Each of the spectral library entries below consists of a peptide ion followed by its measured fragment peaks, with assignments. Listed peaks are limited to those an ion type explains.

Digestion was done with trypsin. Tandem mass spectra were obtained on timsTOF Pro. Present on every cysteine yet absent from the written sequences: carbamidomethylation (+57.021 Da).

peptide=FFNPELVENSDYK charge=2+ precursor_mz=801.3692
BEGIN PEAKS
267.146	16 "a2"
295.141	41 "b2"
310.177	8 "y2"
409.182	50 "b3"
454.223	11 "int. NPEL"
597.281	52 "y10++"
597.784	56 "y10++ iso1"
609.249	9 "y5-NH3"
618.250	9 "b5-NH3"
626.275	12 "y5"
635.272	6 "b5"
654.305	40 "y11++"
755.314	71 "y6"
792.860	17 "prec-NH3++"
854.386	24 "y7"
958.469	7 "b8-H2O"
967.468	27 "y8"
1096.502	15 "y9"
1176.540	6 "y10-NH3"
1193.559	90 "y10"
1194.562	100 "y10 iso1"
1307.604	22 "y11"
END PEAKS
P(correct): 99%

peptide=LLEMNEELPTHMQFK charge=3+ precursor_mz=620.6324
BEGIN PEAKS
337.155	5 "y5-NH3++"
373.133	10 "int. NEE"
375.126	20 "int. EMN"
405.208	7 "y3-NH3"
436.203	6 "y7-NH3++"
444.718	8 "y7++"
553.273	18 "y4"
595.257	14 "int. PTHMQ"
687.329	8 "y11++"
690.328	22 "y5"
742.328	21 "int. PTHMQF"
752.839	14 "y12++"
753.346	17 "y12++ iso1"
791.380	12 "y6"
817.370	9 "y13++"
870.419	6 "y7-H2O"
871.413	7 "y7-NH3"
888.431	100 "y7"
1001.507	20 "y8"
1130.554	7 "y9"
END PEAKS
P(correct): 99%

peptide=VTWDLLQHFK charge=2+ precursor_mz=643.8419
BEGIN PEAKS
276.164	9 "y2-H2O"
294.176	15 "y2"
413.187	9 "int. QHF"
431.230	29 "y3"
441.741	8 "y7-H2O++"
484.215	7 "b4-H2O"
502.220	15 "b4"
535.274	24 "y8-NH3++"
541.280	23 "y4-H2O"
542.263	29 "y4-NH3"
543.786	9 "y8++"
559.296	21 "y4"
594.302	10 "y9++"
594.809	10 "y9++ iso1"
597.293	7 "b5-H2O"
615.302	19 "b5"
672.372	65 "y5"
785.454	73 "y6"
882.476	7 "y7-H2O"
900.484	100 "y7"
1086.555	53 "y8"
END PEAKS
P(correct): 99%